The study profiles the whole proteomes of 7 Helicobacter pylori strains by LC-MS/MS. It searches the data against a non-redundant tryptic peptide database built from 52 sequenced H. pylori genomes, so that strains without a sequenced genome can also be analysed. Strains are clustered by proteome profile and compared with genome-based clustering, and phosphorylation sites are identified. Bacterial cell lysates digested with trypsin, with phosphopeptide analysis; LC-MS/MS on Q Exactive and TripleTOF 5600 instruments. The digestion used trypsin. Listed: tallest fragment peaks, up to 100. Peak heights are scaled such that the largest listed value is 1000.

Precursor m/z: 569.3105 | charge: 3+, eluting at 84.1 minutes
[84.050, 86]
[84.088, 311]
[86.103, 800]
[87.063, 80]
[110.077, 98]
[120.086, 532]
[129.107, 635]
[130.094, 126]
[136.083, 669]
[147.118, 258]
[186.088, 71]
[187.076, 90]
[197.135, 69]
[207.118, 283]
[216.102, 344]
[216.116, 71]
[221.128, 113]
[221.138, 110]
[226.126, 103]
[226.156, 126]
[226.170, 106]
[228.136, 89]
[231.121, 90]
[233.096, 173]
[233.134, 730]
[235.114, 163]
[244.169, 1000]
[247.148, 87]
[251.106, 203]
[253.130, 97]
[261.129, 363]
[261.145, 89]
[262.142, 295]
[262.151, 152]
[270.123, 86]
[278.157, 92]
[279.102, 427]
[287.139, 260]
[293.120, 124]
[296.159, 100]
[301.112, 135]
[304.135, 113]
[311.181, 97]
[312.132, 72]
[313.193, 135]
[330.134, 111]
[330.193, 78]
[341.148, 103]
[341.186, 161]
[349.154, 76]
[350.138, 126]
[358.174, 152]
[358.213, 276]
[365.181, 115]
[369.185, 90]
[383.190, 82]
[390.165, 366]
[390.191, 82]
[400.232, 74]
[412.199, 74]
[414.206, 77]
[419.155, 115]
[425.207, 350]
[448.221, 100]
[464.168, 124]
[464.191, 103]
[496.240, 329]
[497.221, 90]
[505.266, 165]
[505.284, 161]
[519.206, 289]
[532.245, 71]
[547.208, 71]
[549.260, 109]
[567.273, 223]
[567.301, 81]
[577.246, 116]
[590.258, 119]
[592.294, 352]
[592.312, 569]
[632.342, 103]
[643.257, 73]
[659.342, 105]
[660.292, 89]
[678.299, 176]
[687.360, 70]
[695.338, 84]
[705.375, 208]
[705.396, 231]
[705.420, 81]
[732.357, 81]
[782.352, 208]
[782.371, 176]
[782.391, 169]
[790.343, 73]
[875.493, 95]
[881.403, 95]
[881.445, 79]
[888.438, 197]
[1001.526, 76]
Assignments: 147.118 (y1 +K), 244.169 (y2 +P), 358.213 (y3 +N), 505.284 (y4 +F), 592.312 (y5 +S), 705.396 (y6 +L), 875.493 (y8 +GL), 888.438 (b8), 1001.526 (b9 +L), 226.156 (y2-18), 341.186 (y3-17), 687.360 (y6-18)
What it could be:
  LKPYEEAGLLSFNPK	0.99
Modified residues: none
Elemental formula: C80H124N18O23
Calculated mass: 1704.9087 Da
Matched intensity: 18%
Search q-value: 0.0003
Precursor neutral mass: 1704.910 Da
Order not fixed by the main ion series: L1-A7